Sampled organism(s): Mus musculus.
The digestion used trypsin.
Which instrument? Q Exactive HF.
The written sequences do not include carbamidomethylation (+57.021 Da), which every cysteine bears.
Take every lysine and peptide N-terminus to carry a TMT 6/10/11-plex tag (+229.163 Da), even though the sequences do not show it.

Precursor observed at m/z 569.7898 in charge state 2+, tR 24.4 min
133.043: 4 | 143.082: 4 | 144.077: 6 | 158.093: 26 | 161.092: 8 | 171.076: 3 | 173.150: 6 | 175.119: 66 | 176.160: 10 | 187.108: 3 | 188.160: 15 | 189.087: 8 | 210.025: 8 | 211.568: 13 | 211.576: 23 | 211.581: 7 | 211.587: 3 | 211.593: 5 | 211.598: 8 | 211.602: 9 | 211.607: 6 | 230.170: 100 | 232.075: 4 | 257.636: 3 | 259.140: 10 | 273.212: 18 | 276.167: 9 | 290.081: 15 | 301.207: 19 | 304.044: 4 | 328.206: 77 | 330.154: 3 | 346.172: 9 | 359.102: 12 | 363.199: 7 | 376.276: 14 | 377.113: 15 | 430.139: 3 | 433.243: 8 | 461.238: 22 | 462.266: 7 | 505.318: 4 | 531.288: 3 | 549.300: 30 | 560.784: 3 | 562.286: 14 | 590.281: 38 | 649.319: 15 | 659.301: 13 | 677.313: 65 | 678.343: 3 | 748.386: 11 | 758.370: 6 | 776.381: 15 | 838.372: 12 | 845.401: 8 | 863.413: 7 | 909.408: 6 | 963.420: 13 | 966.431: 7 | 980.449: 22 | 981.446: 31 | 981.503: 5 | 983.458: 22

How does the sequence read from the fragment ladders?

The precursor is at m/z 569.7898, its charge is 2+, and its neutral mass is 1137.565 Da.

We read the y series from the C-terminus, starting from water plus a proton (19.018):
y1 175.119: +156.101 = R
y2 276.167: +101.048 = T
y3 363.199: +87.032 = S
y4 462.266: +99.067 = V
y5 549.300: +87.034 = S
y6 678.343: +129.043 = E
y7 838.372: +160.029 = C(+57.02)
From: last y ion; to: whole peptide (MH+); difference: 300.20 = A with the terminal +229.16

b fragments, read from the N-terminus, starting with one proton (1.007):
b1 301.207: +300.200 = A with the terminal +229.16
b2 461.238: +160.031 = C(+57.02)
b3 590.281: +129.043 = E
b4 677.313: +87.032 = S
b5 776.381: +99.068 = V
b6 863.413: +87.032 = S
MH+ - H2O - last b ion: 257.15 = possibly R + T (order not shown)

Peptide match ACESVSTR; calc. mass 1137.565 Da.

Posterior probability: 0.99
Annotation:
  175.119 y1
  276.167 y2
  363.199 y3
  462.266 y4
  549.300 y5
  678.343 y6
  838.372 y7
  301.207 b1
  461.238 b2
  590.281 b3
  677.313 b4
  776.381 b5
  863.413 b6
  158.093 y1-NH3
  259.140 y2-NH3
  346.172 y3-NH3
  531.288 y5-H2O
  659.301 b4-H2O
  758.370 b5-H2O
  845.401 b6-H2O
  273.212 a1
  433.243 a2
  562.286 a3
  649.319 a4
  748.386 a5
  560.784 precursor-H2O^2
  161.092 int ST-CO
  171.076 int ST-H2O
  187.108 int SV
  189.087 int ST
  290.081 int CE
  359.102 int CES-H2O
  377.113 int CES
  133.043 immonium C(cam)
  230.170 whole tag